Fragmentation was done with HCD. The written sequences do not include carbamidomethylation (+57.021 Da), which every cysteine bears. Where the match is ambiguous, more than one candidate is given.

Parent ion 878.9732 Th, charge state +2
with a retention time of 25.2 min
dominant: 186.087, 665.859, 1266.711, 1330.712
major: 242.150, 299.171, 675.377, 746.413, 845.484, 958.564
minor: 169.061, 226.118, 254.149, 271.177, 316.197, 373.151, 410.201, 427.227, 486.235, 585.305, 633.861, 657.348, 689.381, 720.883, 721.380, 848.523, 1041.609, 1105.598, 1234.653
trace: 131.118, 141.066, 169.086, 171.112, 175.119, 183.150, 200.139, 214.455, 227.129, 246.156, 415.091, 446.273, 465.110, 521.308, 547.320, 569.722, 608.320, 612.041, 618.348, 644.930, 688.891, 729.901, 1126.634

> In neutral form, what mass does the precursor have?
1755.932 Da = 2 × (m/z − 1.00728).

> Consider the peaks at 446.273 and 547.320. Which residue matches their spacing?
Difference 101.047, in line with threonine (T) (residue mass 101.048).

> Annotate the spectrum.
b2-NH3 169.061, internal-VA 171.112, y1 175.119, b2 186.087, internal-QP 226.118, internal-IQ 242.150, y2 246.156, a3 271.177, b3 299.171, internal-PQM[Oxidation] 373.151, b4-NH3 410.201, b4 427.227, y4 446.273, internal-PQM[Oxidation]L 486.235, y5 547.320, internal-PQM[Oxidation]LV 585.305, y13-CH4SO 2+ 633.861, y13-NH3 2+ 657.348, y13 2+ 665.859, y7 675.377, y14-H2O 2+ 720.883, y14-NH3 2+ 721.380, y8 746.413, y9 845.484, y10 958.564, y11-CH4SO 1041.609, y11 1105.598, y13-CH4SO 1266.711, y13 1330.712

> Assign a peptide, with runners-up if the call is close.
{"ANIQPQM[Oxidation]LVAGATSIAR": "very strong"}

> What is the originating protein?
Vinculin (VCL, P18206), residues 742 to 758.

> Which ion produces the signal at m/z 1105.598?
m/z 1105.598 corresponds to y11, i.e. the last 11 residues (MLVAGATSIAR), charge 1+.